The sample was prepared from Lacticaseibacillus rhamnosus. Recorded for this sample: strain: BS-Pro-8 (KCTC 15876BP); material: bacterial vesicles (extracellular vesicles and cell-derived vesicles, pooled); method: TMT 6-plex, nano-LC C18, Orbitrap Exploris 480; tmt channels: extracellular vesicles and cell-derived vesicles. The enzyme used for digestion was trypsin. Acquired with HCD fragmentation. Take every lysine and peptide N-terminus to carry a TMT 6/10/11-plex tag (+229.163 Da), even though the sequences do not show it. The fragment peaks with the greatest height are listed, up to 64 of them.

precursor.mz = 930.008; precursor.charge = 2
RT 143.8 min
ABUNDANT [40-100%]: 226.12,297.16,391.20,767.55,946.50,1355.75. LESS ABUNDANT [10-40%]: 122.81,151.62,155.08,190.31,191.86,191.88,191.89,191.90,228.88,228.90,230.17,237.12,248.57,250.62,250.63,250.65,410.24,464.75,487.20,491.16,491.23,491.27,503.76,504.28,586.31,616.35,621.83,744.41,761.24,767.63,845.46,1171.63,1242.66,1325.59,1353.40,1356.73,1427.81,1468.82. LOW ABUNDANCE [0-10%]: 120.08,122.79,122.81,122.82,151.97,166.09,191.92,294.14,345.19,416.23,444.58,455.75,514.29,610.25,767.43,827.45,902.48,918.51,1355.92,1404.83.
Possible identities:
1. GETVQTTPQALLPGAF (high)
Chemical formula: C81[13C]4H136N19[15N]O26; Theoretical neutral mass: 1858.0039 Da; Explained intensity: 48%; Cleavages seen: 12 of 15; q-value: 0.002; Peptide ends: one end was not made by the enzyme
Peak labels:
120.08 → Imm-F
166.09 → y1
226.12 → int(PGA)
230.17 → intact tag
237.12 → y2
294.14 → y3
297.16 → int(PQA)
391.20 → y4
410.24 → int(PQAL)
416.23 → b2
504.28 → y5
616.35 → b4
744.41 → b5
827.45 → b6-H2O
845.46 → b6
918.51 → a7
946.50 → b7
1171.63 → b9
1242.66 → b10
1355.75 → b11
1468.82 → b12